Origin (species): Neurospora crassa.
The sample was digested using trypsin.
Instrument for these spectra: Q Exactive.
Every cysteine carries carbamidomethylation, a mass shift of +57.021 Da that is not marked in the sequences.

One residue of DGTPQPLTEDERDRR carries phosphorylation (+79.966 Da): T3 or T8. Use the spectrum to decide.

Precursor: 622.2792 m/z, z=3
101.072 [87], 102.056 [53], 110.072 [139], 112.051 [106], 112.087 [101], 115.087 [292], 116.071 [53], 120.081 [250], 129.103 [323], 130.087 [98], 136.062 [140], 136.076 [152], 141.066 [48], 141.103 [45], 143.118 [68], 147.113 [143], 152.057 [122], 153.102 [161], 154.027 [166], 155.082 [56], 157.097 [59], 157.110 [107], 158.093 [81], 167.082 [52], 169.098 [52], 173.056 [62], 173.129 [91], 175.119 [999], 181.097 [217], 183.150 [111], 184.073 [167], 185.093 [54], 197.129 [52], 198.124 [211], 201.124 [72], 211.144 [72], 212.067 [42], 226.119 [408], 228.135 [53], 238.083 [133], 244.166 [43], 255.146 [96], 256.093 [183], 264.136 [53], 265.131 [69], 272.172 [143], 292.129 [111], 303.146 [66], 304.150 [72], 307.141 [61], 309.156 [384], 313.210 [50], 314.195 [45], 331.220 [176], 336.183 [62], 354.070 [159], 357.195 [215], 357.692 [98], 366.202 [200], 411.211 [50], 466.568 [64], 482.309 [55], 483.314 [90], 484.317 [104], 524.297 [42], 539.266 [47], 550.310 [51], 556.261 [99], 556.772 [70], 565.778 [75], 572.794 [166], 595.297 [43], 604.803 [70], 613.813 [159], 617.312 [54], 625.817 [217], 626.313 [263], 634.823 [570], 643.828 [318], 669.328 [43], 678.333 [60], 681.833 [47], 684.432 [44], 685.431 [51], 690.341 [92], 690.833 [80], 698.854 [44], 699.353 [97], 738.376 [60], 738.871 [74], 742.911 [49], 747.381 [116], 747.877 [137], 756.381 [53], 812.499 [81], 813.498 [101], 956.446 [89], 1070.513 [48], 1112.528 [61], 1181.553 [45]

Ion(s) b3 at 354.070, y10²⁺ at 643.828 and y12²⁺ at 756.381: match for T3, no match for T8. It is on T3, making the peptide DGT[+79.9663]PQPLTEDERDRR.

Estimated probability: 0.99
Annotation: 175.119 y1, 331.220 y2, 366.202 y5²⁺, 595.297 y9²⁺, 643.828 y10²⁺, 756.381 y12²⁺, 173.056 b2, 354.070 b3, 157.110 y1-H2O, 158.093 y1-NH3, 313.210 y2-H2O, 314.195 y2-NH3, 357.195 y5-H2O²⁺, 634.823 y10-H2O²⁺, 698.854 y11-H2O²⁺, 747.381 y12-H2O²⁺, 256.093 b3-H3PO4, 556.261 internal-PLTED, 101.072 immonium Q, 102.056 immonium E, 112.087 immonium R-NH3, 747.877 y12-H2O²⁺ M+1